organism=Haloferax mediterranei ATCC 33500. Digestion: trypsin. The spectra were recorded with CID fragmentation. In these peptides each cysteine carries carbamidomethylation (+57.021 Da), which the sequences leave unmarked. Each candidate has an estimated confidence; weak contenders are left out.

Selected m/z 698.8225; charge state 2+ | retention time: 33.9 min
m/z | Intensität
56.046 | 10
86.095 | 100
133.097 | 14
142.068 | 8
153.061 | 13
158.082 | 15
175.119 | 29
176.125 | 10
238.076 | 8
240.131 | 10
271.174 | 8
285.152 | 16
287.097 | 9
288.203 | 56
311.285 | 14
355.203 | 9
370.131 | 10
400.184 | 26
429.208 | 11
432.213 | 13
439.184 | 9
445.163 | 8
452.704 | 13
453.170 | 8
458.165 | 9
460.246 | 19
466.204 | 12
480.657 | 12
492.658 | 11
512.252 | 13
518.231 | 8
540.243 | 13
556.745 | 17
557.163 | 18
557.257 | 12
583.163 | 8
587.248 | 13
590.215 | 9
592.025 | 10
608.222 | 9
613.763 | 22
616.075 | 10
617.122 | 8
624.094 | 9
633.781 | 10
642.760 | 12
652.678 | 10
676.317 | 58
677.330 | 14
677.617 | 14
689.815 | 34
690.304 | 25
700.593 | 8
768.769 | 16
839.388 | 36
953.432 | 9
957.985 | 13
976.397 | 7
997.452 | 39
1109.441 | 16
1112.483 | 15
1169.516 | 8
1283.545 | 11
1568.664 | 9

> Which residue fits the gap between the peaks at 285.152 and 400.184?
The distance between the peaks is 115.032, which fits the residue mass of aspartate (D), 115.027.

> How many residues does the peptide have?
A total of 14 residues.

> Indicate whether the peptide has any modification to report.
No modifications to list.

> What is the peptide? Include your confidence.
LGGGDGTYSEGDLR (prob. 99%)

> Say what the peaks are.
175.119 [y1], 288.203 [y2], 460.246 [y4], 676.317 [y6], 839.388 [y7], 997.452 [y9], 1112.483 [y10], 556.745 [y10^2+], 1169.516 [y11], 613.763 [y12^2+], 1283.545 [y13], 285.152 [b4], 400.184 [b5], 1109.441 [b12], 271.174 [y2-NH3], 540.243 [b7-H2O], 976.397 [b11-H2O], 689.815 [parent-H2O^2+], 690.304 [parent-NH3^2+], 287.097 [internal GGGD], 86.095 [immonium L/I]

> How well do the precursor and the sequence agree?
Referenced to the computed m/z of 698.8206, the error is +2.7 ppm.